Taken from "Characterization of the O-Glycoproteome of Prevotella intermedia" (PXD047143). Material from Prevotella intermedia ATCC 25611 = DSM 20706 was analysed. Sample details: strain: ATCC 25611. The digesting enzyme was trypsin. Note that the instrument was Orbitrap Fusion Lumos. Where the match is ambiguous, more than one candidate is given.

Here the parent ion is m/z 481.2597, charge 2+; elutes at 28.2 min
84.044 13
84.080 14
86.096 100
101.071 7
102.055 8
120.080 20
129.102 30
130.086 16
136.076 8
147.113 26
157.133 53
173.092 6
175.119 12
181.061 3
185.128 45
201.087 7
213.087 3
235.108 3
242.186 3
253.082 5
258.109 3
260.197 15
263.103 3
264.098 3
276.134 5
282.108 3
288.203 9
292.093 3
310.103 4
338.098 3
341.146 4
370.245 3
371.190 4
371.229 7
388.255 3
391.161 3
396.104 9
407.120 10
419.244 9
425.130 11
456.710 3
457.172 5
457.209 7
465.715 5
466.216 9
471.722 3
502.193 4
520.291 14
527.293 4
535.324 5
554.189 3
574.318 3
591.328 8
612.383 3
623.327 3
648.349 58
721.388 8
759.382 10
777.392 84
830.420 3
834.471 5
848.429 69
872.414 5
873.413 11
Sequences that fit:
1. IAEGATMIR, 0.99
Modifications: none | Molecular formula: C40H72N12O13S | Matched intensity: 62% | Cleavages seen: 8 of 8 | Taxon: Prevotella intermedia | Observed mass: 960.505 Da | Order not shown by the fragments: none
Labelled peaks: imm. E-H2O (84.044); imm. L/I (86.096); imm. E (102.055); a2 (157.133); internal AT (173.092); y1 (175.119); b2 (185.128); internal AE (201.087); internal AEG (258.109); y2 (288.203); b4 (371.190); y3 (419.244); y4 (520.291); y5 (591.328); y6 (648.349); y7-H2O (759.382); y7 (777.392); y8-H2O (830.420); y8 (848.429)